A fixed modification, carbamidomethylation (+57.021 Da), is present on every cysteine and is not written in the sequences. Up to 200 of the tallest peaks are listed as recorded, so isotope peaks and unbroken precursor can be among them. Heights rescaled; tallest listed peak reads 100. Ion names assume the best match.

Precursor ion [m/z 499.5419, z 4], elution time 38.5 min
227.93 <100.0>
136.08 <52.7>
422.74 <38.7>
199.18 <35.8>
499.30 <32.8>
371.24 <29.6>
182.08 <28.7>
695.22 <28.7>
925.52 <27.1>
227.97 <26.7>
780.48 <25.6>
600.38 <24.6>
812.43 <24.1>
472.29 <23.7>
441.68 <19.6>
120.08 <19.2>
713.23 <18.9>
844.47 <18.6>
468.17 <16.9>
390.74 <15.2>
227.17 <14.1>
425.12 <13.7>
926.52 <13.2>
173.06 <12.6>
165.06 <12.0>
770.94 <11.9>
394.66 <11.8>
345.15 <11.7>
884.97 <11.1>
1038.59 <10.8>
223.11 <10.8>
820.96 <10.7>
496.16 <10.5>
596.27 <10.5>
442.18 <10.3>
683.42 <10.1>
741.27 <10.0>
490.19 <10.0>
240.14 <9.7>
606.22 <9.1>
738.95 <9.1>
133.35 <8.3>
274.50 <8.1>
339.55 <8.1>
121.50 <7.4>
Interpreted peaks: y3 +PVR at 371.24 | y4 +T at 472.29 | y5 +K at 600.38 | y7 +PM(ox) at 844.47 | y7 2+ at 422.74 | y13 2+ at 770.94 | b2 +LL at 227.17 | b9 at 1038.59 | y6-CH4SO at 683.42 | y7-CH4SO at 780.48 | y7-CH4SO 2+ at 390.74 | a2 at 199.18
Interpretation: LLEVDNRVVLPM(ox)KTPVR, probability 90%
PTMs: oxidation on M12
Monoisotopic mass: 1994.1347 Da
Intensity explained: 30%
Bond coverage: 7 of 16
Organism: Heterocephalus glaber
Residues whose order the peaks leave open: E3-V4, D5-V9, P11-M12, P15-R17

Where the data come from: The study covers Mus musculus and Heterocephalus glaber. Experimental condition: extract: in-gel tryptic digest. Peptides were produced with trypsin as the protease. Fragmentation: HCD; instrument: Orbitrap Exploris 480.